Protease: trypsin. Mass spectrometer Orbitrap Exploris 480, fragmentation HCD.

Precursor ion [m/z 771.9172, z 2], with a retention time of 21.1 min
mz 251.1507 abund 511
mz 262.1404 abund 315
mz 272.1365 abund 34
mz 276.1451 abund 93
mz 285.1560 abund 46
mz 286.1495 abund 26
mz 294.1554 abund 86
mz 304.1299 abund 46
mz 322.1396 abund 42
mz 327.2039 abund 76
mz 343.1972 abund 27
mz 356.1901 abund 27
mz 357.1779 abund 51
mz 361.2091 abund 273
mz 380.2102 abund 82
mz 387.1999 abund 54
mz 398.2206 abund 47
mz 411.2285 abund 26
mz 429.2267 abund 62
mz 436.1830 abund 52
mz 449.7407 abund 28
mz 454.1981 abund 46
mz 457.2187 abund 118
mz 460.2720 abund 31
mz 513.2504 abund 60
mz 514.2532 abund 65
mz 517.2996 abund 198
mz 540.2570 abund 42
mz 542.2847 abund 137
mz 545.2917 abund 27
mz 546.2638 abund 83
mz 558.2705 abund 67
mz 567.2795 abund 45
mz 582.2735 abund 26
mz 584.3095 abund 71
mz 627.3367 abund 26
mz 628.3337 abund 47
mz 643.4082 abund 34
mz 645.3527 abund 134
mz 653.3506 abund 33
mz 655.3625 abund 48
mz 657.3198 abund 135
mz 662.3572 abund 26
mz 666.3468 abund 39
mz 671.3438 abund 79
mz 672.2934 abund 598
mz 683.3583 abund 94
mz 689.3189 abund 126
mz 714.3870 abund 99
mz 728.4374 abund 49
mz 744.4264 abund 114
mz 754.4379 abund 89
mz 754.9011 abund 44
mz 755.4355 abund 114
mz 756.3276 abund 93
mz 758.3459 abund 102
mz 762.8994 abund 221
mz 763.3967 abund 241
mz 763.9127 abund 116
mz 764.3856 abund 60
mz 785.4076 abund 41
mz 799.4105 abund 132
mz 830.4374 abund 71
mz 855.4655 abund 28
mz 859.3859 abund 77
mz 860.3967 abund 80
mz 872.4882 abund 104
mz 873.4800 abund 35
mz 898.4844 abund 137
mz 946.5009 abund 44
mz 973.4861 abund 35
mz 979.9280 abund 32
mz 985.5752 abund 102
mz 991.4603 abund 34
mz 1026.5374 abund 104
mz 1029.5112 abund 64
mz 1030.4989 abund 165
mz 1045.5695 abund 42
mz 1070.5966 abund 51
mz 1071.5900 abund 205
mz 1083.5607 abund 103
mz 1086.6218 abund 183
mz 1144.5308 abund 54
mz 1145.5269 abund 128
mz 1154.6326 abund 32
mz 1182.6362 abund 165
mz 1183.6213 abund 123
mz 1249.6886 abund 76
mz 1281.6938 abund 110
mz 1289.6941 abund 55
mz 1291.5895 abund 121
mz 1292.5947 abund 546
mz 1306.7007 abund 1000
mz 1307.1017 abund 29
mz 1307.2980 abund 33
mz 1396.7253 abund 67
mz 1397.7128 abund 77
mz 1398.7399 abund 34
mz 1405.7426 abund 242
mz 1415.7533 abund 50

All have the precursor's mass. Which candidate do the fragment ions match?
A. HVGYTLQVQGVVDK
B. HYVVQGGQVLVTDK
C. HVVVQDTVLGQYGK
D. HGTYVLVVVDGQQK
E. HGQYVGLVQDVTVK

A
Totals of matched b and y ions: 25 for A, 5 for B, 3 for C, 7 for D and 2 for E.

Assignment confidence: high
Peak assignments: 262.1404 [y2]; 276.1451 [b3-H2O]; 285.1560 [internal-VQG]; 294.1554 [b3]; 304.1299 [internal-GYT-H2O]; 322.1396 [internal-GYT]; 343.1972 [y3-H2O]; 361.2091 [y3]; 429.2267 [a4]; 449.7407 [b8^2]; 457.2187 [b4]; 460.2720 [y4]; 517.2996 [y5]; 540.2570 [b5-H2O]; 542.2847 [b10^2]; 558.2705 [b5]; 627.3367 [y6-H2O]; 628.3337 [y6-NH3]; 645.3527 [y6]; 653.3506 [b6-H2O]; 671.3438 [b6]; 744.4264 [y7]; 762.8994 [p-H2O^2]; 763.3967 [p-NH3^2]; 799.4105 [b7]; 855.4655 [y8-NH3]; 872.4882 [y8]; 898.4844 [b8]; 985.5752 [y9]; 1026.5374 [b9]; 1083.5607 [b10]; 1086.6218 [y10]; 1154.6326 [a11]; 1182.6362 [b11]; 1249.6886 [y11]; 1281.6938 [b12]; 1289.6941 [y12-NH3]; 1306.7007 [y12]; 1396.7253 [b13]; 1405.7426 [y13]